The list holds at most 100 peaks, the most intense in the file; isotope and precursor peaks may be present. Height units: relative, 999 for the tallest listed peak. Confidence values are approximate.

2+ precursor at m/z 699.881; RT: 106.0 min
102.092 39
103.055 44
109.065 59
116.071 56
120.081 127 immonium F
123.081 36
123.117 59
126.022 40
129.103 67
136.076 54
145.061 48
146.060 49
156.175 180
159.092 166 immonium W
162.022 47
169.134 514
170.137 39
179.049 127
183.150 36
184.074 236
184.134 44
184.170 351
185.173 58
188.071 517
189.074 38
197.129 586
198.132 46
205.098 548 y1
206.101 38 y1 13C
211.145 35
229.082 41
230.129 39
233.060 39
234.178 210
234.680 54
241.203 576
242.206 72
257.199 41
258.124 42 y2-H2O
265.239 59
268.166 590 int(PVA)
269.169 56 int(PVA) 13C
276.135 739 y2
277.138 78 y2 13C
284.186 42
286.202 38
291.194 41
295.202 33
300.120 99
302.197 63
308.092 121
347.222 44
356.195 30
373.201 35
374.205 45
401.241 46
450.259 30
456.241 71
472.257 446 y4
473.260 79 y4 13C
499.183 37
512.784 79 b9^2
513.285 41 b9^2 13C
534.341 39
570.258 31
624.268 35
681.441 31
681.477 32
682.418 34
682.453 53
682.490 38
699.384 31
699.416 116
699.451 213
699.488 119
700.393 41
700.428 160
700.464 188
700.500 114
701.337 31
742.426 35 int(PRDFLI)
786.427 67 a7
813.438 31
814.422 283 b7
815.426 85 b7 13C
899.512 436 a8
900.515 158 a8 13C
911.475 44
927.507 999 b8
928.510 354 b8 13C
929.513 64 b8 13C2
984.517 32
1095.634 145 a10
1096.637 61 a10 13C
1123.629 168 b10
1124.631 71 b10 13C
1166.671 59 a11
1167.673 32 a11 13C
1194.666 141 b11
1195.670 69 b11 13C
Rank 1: ANPRDFLIPVAW
Confidence in the match: 99%
Close rivals: none close
Calculated monoisotopic mass: 1397.7456 Da
Bond coverage: 5 of 11
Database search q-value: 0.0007
Protein: Homogentisate 1,2-dioxygenase (Hgd, O09173)
Taxon: Mus musculus
Observed mass: 1397.747 Da

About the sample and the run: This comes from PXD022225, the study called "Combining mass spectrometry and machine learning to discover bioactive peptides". Sample: Mus musculus. Prep note: protease digestion skipped. Fragmentation mode: HCD.